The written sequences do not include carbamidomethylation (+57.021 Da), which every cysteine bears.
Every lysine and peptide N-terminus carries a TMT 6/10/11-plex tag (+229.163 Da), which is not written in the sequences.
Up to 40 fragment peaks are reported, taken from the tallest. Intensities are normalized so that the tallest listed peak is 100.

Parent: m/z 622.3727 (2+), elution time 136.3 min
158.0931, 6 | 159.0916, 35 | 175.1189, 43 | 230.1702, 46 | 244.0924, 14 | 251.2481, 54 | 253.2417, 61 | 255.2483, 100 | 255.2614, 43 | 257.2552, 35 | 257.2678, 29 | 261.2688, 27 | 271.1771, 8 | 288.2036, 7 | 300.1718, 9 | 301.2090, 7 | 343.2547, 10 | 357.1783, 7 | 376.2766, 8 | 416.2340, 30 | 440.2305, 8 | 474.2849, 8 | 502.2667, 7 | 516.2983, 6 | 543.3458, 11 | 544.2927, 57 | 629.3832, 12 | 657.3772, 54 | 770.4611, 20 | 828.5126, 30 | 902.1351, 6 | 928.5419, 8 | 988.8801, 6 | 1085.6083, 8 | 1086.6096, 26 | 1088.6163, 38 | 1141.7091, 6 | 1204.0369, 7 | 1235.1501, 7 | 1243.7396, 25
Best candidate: ADQLIWLR
Reliability: near certain, 99%
PTMs: only the fixed ones
Formula: C55[13C]4H95N14[15N]O14
Calculated mass: 1242.7287 Da
Matched intensity: 43%
Protein match: Aspartate--tRNA ligase, cytoplasmic (A0A3Q2CH56)
Organism: Cyprinodon variegatus
Measured neutral mass: 1242.731 Da
Order not fixed by the main ion series: none
Labelled peaks: y1+ +R at 175.1189; y2+ +L at 288.2036; y3+ +W at 474.2849; y6+ +QLI at 828.5126; b1+ +A at 301.2090; b2+ +D at 416.2340; b3+ +Q at 544.2927; b4+ +L at 657.3772; b5+ +I at 770.4611; y1-NH3+ at 158.0931; y2-NH3+ at 271.1771; a3+ at 516.2983; a4+ at 629.3832; precursor+ at 1243.7396; internal DQL at 357.1783; immonium W at 159.0916; tag ion at 230.1702

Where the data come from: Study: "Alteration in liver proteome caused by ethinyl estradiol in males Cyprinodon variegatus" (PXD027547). The sample material stems from Cyprinodon variegatus. The sample: run type: fraction series; material: liver; sex: male; TMT mix: 5 ethinyl estradiol 100 ng/L pools and 5 solvent control (DMSO) pools; time: 7 days exposure. The enzyme used for digestion was trypsin. Instrument | LTQ Orbitrap Elite.